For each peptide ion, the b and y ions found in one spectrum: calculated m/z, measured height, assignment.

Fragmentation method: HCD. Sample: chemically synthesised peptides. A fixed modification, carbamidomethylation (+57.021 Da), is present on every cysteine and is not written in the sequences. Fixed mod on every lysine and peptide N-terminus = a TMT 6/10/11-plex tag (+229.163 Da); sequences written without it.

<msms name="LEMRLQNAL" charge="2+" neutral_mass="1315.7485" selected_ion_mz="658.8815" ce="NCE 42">
<data>
  <pt mz="132.102" intensity="2069" ion="y1"/>
  <pt mz="203.139" intensity="1149" ion="y2"/>
  <pt mz="343.254" intensity="5629" ion="b1"/>
  <pt mz="380.223" intensity="2988" ion="b4++"/>
  <pt mz="472.297" intensity="9999" ion="b2"/>
  <pt mz="500.794" intensity="1609" ion="b6++"/>
  <pt mz="557.816" intensity="2529" ion="b7++"/>
  <pt mz="593.334" intensity="920" ion="b8++"/>
  <pt mz="603.337" intensity="4138" ion="b3"/>
  <pt mz="714.426" intensity="2759" ion="y6"/>
  <pt mz="759.438" intensity="345" ion="b4"/>
  <pt mz="845.466" intensity="4367" ion="y7"/>
  <pt mz="872.523" intensity="690" ion="b5"/>
  <pt mz="974.509" intensity="2413" ion="y8"/>
  <pt mz="1000.581" intensity="690" ion="b6"/>
</data>
</msms>

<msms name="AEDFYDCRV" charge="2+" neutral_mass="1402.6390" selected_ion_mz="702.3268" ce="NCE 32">
<data>
  <pt mz="301.207" intensity="500" ion="b1"/>
  <pt mz="430.250" intensity="500" ion="b2"/>
  <pt mz="434.218" intensity="9999" ion="y3"/>
  <pt mz="545.277" intensity="3401" ion="b3"/>
  <pt mz="643.787" intensity="800" ion="b8++"/>
  <pt mz="692.345" intensity="800" ion="b4"/>
  <pt mz="855.409" intensity="800" ion="b5"/>
  <pt mz="859.377" intensity="1999" ion="y6"/>
  <pt mz="970.436" intensity="7699" ion="b6"/>
  <pt mz="974.404" intensity="300" ion="y7"/>
  <pt mz="1103.446" intensity="400" ion="y8"/>
</data>
</msms>

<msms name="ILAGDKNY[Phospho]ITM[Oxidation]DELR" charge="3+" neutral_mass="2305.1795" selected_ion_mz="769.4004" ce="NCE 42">
<data>
  <pt mz="175.119" intensity="8398" ion="y1"/>
  <pt mz="288.203" intensity="9901" ion="y2"/>
  <pt mz="343.254" intensity="9999" ion="b1"/>
  <pt mz="417.246" intensity="8197" ion="y3"/>
  <pt mz="456.338" intensity="5698" ion="b2"/>
  <pt mz="527.375" intensity="3401" ion="b3"/>
  <pt mz="528.845" intensity="1400" ion="b6++"/>
  <pt mz="532.273" intensity="1500" ion="y4"/>
  <pt mz="584.397" intensity="900" ion="b4"/>
  <pt mz="585.866" intensity="3401" ion="b7++"/>
  <pt mz="699.424" intensity="5000" ion="b5"/>
  <pt mz="707.381" intensity="2700" ion="b8++"/>
  <pt mz="763.923" intensity="1200" ion="b9++"/>
</data>
</msms>

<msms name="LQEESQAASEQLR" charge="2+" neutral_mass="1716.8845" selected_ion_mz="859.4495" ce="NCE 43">
<data>
  <pt mz="175.119" intensity="9999" ion="y1"/>
  <pt mz="288.203" intensity="1500" ion="y2"/>
  <pt mz="343.254" intensity="7699" ion="b1"/>
  <pt mz="416.262" intensity="4299" ion="y3"/>
  <pt mz="471.313" intensity="7001" ion="b2"/>
  <pt mz="545.304" intensity="900" ion="y4"/>
  <pt mz="600.355" intensity="5297" ion="b3"/>
  <pt mz="632.336" intensity="1000" ion="y5"/>
  <pt mz="703.373" intensity="1300" ion="y6"/>
  <pt mz="729.398" intensity="5297" ion="b4"/>
  <pt mz="774.410" intensity="1899" ion="y7"/>
  <pt mz="816.430" intensity="3100" ion="b5"/>
  <pt mz="902.469" intensity="700" ion="y8"/>
  <pt mz="944.489" intensity="3601" ion="b6"/>
  <pt mz="989.501" intensity="3200" ion="y9"/>
  <pt mz="1015.526" intensity="2400" ion="b7"/>
  <pt mz="1086.563" intensity="1200" ion="b8"/>
  <pt mz="1118.544" intensity="1600" ion="y10"/>
  <pt mz="1173.595" intensity="500" ion="b9"/>
  <pt mz="1247.586" intensity="1200" ion="y11"/>
  <pt mz="1302.637" intensity="400" ion="b10"/>
  <pt mz="1375.645" intensity="1200" ion="y12"/>
</data>
</msms>

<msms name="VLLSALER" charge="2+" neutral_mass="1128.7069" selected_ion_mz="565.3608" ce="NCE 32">
<data>
  <pt mz="175.119" intensity="9999" ion="y1"/>
  <pt mz="304.162" intensity="500" ion="y2"/>
  <pt mz="329.239" intensity="4599" ion="b1"/>
  <pt mz="417.246" intensity="300" ion="y3"/>
  <pt mz="442.323" intensity="3401" ion="b2"/>
  <pt mz="488.283" intensity="600" ion="y4"/>
  <pt mz="555.407" intensity="2500" ion="b3"/>
  <pt mz="575.315" intensity="1600" ion="y5"/>
</data>
</msms>

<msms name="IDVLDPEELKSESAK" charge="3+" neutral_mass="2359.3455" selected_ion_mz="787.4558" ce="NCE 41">
<data>
  <pt mz="343.254" intensity="1999" ion="b1"/>
  <pt mz="376.276" intensity="1999" ion="y1"/>
  <pt mz="447.313" intensity="1100" ion="y2"/>
  <pt mz="458.281" intensity="9999" ion="b2"/>
  <pt mz="534.345" intensity="2199" ion="y3"/>
  <pt mz="554.342" intensity="500" ion="y6++"/>
  <pt mz="557.350" intensity="3200" ion="b3"/>
  <pt mz="610.884" intensity="1100" ion="y7++"/>
  <pt mz="663.387" intensity="900" ion="y4"/>
  <pt mz="670.434" intensity="1899" ion="b4"/>
  <pt mz="675.406" intensity="800" ion="y8++"/>
  <pt mz="739.927" intensity="200" ion="y9++"/>
  <pt mz="750.419" intensity="2800" ion="y5"/>
  <pt mz="785.461" intensity="9599" ion="b5"/>
  <pt mz="788.453" intensity="6699" ion="y10++"/>
  <pt mz="805.974" intensity="300" ion="b10++"/>
  <pt mz="845.967" intensity="300" ion="y11++"/>
  <pt mz="902.509" intensity="200" ion="y12++"/>
  <pt mz="914.011" intensity="200" ion="b12++"/>
  <pt mz="952.043" intensity="200" ion="y13++"/>
  <pt mz="957.527" intensity="100" ion="b13++"/>
  <pt mz="1009.557" intensity="200" ion="y14++"/>
  <pt mz="1011.556" intensity="400" ion="b7"/>
  <pt mz="1107.677" intensity="500" ion="y6"/>
  <pt mz="1140.599" intensity="500" ion="b8"/>
  <pt mz="1220.761" intensity="200" ion="y7"/>
  <pt mz="1253.683" intensity="200" ion="b9"/>
  <pt mz="1349.804" intensity="100" ion="y8"/>
  <pt mz="1575.899" intensity="400" ion="y10"/>
</data>
</msms>

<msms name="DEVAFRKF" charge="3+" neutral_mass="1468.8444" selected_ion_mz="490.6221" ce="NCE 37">
<data>
  <pt mz="166.086" intensity="1200" ion="y1"/>
  <pt mz="340.226" intensity="400" ion="y3++"/>
  <pt mz="345.197" intensity="3501" ion="b1"/>
  <pt mz="413.760" intensity="700" ion="y4++"/>
  <pt mz="449.279" intensity="700" ion="y5++"/>
  <pt mz="474.240" intensity="9999" ion="b2"/>
  <pt mz="498.813" intensity="3999" ion="y6++"/>
  <pt mz="523.344" intensity="6000" ion="y2"/>
  <pt mz="563.335" intensity="5497" ion="y7++"/>
  <pt mz="573.308" intensity="7299" ion="b3"/>
  <pt mz="644.345" intensity="7499" ion="b4"/>
  <pt mz="679.445" intensity="200" ion="y3"/>
  <pt mz="791.414" intensity="1300" ion="b5"/>
  <pt mz="897.551" intensity="300" ion="y5"/>
  <pt mz="947.515" intensity="500" ion="b6"/>
</data>
</msms>